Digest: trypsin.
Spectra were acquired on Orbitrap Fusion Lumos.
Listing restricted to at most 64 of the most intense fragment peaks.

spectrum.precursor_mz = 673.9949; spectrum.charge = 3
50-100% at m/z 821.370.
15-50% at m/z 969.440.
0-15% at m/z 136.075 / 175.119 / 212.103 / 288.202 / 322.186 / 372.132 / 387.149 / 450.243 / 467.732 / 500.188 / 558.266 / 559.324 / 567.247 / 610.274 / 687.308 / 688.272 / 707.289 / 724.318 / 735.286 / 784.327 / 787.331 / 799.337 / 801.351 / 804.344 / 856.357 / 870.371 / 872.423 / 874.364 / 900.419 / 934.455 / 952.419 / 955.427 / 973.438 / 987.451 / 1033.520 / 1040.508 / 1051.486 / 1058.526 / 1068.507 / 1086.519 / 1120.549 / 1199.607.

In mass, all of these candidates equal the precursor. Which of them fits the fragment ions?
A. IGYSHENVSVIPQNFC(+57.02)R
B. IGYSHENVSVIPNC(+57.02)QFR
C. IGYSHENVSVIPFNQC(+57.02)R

(B)

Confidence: 99%
Explained peaks: 821.370 [y6] | 969.440 [b9-H2O] | 1068.507 [b10-H2O] | 987.451 [b9] | 724.318 [y5] | 900.419 [b8] | 1086.519 [b10] | 934.455 [y7] | 804.344 [y6-NH3] | 801.351 [b7] | 872.423 [a8] | 610.274 [y4] | 1058.526 [a10] | 1033.520 [y8] | 175.119 [y1] | 687.308 [b6] | 707.289 [y5-NH3] | 1199.607 [b11] | 212.103 [int(PN)] | 372.132 [int(PNC(+57.02))] | 784.327 [b7-NH3] | 500.188 [int(PNC(+57.02)Q)] | 1120.549 [y9] | 322.186 [y2] | 558.266 [b5] | 136.075 [immonium Y] | 467.732 [y7++] | 450.243 [y3]